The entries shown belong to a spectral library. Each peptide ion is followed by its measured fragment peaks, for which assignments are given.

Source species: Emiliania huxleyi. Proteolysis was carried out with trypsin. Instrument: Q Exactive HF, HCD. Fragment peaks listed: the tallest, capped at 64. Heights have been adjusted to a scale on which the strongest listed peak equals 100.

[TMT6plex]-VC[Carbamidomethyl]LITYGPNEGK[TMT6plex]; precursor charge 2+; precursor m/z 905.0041
136.076 3 immonium Y
173.150 6
175.119 2
175.156 2
176.160 4
186.153 8
188.160 7
212.103 2 internal-PN
229.167 4
230.170 100 tag ion
245.077 2
246.127 5 internal-C[Carbamidomethyl]L-CO
248.180 3
274.122 3 internal-C[Carbamidomethyl]L
301.244 22 a1
313.244 2
328.236 2
329.239 28 b1
343.254 2
359.213 2
376.276 12 y1
387.206 1 internal-C[Carbamidomethyl]LI
398.260 10
433.297 27 y2
445.280 2
461.275 10 a2
488.266 2
489.270 45 b2
511.344 3
544.330 3 y3-H2O
562.339 4 y3
574.358 20 a3
602.353 31 b3
687.444 4 a4
715.437 13 b4
772.459 2
773.435 7 y5
798.474 6 b5-H2O
816.485 7 b5
830.457 14 y6
951.554 2 a6
961.539 4 b6-H2O
979.547 2 b6
993.520 6 y7
1036.568 4 b7
1094.568 7 y8
1207.650 2 y9
1409.396 2
Posterior probability: 0.99

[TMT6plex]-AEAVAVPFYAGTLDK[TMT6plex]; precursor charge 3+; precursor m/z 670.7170
110.072 6
119.049 5
120.081 27 immonium F
136.076 59 immonium Y
158.093 4
159.077 4 internal-GT
167.082 3
169.097 3
169.134 4 internal-VP-CO
171.077 5
173.150 6
175.119 11
176.160 5
183.150 3
186.153 6
187.144 5
188.160 7
189.087 5
193.097 4
197.129 4 internal-VP
207.113 8 internal-YA-CO
212.103 3
217.134 62 internal-PF-CO
226.155 3
229.167 5
230.171 86 tag ion
235.108 5 internal-YA
245.129 43 internal-PF
248.181 13
273.213 7 a1
283.144 4
301.208 12 b1
317.202 4
329.239 4
336.200 5
343.254 5
375.273 4
376.276 100 y1
380.197 4
385.734 5
408.192 15 internal-PFY
430.250 16 b2
432.250 5
457.297 3
473.293 5 a3
473.329 6
489.360 11
491.303 46 y2
501.287 26 b3
556.366 3
560.397 6
572.361 7 a4
600.356 47 b4
604.388 16 y3
629.383 5
643.398 4
687.389 5
705.433 4 y4
744.445 5 y5-H2O
762.457 7 y5
770.462 38 b6
800.474 3
815.484 4 y6-H2O
1014.583 3 b8
Posterior probability: 0.99

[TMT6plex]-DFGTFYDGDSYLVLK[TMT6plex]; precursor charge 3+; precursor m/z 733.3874
119.050 10
120.081 18 immonium F
136.076 100 immonium Y
145.061 2 internal-DG-CO
173.056 6 internal-DG
173.150 2
176.160 2
185.165 9 internal-LV-CO
186.153 2
188.160 3
198.088 2
199.072 2
201.113 3
203.067 3 internal-DS
213.160 3 internal-LV
215.139 3
223.108 7 internal-SY-CO
224.067 2
230.171 31 tag ion
233.092 3 internal-SY-H2O
242.077 3 internal-GDS-H2O
248.181 6
249.160 5 internal-YL-CO
251.103 5 internal-SY
260.088 3 internal-GDS
273.212 2
277.155 3 internal-YL
279.098 9 internal-YD
283.144 3 internal-FY-CO
288.083 2 internal-DGD
311.139 2 internal-FY
331.254 3
336.119 3 internal-YDG
338.205 2
345.198 8 b1
357.105 5
359.250 4 y1-NH3
375.272 2
376.203 2
376.276 91 y1
386.260 2
426.166 2 internal-FYD
451.146 2 internal-YDGD
464.271 2 a2
465.748 2
488.357 2
489.360 88 y2
492.266 4 b2
549.288 5 b3
588.429 36 y3
604.366 3
606.309 4
622.340 4 a4
632.325 12 b4-H2O
650.335 17 b4
701.513 12 y4
769.409 6 a5
779.393 6 b5-H2O
797.404 18 b5
819.457 2
948.501 2
960.468 7 b6
1075.495 4 b7
1316.563 2 b10-H2O
Posterior probability: 0.99

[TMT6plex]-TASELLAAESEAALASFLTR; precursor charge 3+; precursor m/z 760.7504
102.056 9 immonium E
115.087 10 internal-AA-CO
116.071 6
120.081 31 immonium F
133.061 8
136.076 11
143.082 13 internal-AA
155.082 5
157.134 7 internal-LA-CO
158.093 5 y1-NH3
159.092 5
171.077 7
173.093 7 internal-AE-CO
175.119 30 y1
181.061 8
183.150 7
184.061 5
185.129 6 internal-LA
197.129 6 internal-LT-H2O
199.072 17 internal-SE-H2O
201.087 23 internal-AE
207.113 6 internal-SF-CO
211.144 7
215.140 7 internal-LT
217.082 14 internal-SE
230.171 23 tag ion
235.108 6 internal-SF
248.181 11
259.141 10 y2-NH3
270.109 19 internal-ASE-H2O
272.124 8 internal-AAE
276.167 21 y2
288.120 11 internal-ASE
288.135 5
300.664 4
328.115 7
331.219 5 b1
341.146 5
366.211 23
376.276 16
381.141 4
389.251 14 y3
402.255 8 b2
422.753 64
457.770 4
458.272 59
489.288 5 b3
493.791 19
536.320 21 y4
558.312 5
590.336 4 a4
618.331 70 b4
623.352 32 y5
694.389 30 y6
713.404 7 b5-H2O
730.407 7
731.415 100 b5
807.474 13 y7
844.499 28 b6
878.512 12 y8
915.536 27 b7
949.548 11 y9
986.573 11 b8
1412.148 9
Posterior probability: 0.99

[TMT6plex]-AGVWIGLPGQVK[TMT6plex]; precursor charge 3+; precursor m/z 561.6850
101.071 11 immonium Q
120.081 14
136.076 3
143.118 3
155.082 16 internal-PG
159.092 10 immonium W
172.108 10
173.150 3
175.119 4
176.160 3
182.129 3
183.113 12
186.088 4 internal-GQ
186.153 2
187.087 4
188.160 4
195.149 7
200.139 3
209.165 3
210.149 15
223.144 22
229.167 2
230.170 62 tag ion
248.181 14
255.145 7
273.213 4 a1
283.140 36 internal-PGQ
293.200 15
301.207 8 b1
322.192 3
322.249 9
337.212 5
339.276 23
343.255 3
354.214 4
358.229 18 b2
359.249 3 y1-NH3
370.729 5 y5-NH3 2+
375.272 4
376.276 100 y1
379.242 14 y5 2+
382.209 4 internal-PGQV
414.292 6
429.266 3
429.302 17 a3
447.313 3
448.276 3
449.312 6
457.297 48 b3
475.344 44 y2
517.247 3
517.282 4
586.376 7 y3-NH3
599.386 3
603.403 8 y3
615.382 10 a4
616.315 2
643.376 48 b4
660.424 31 y4
671.392 5
728.466 3 a5
756.460 8 b5
757.477 22 y5
813.482 28 b6
Posterior probability: 0.99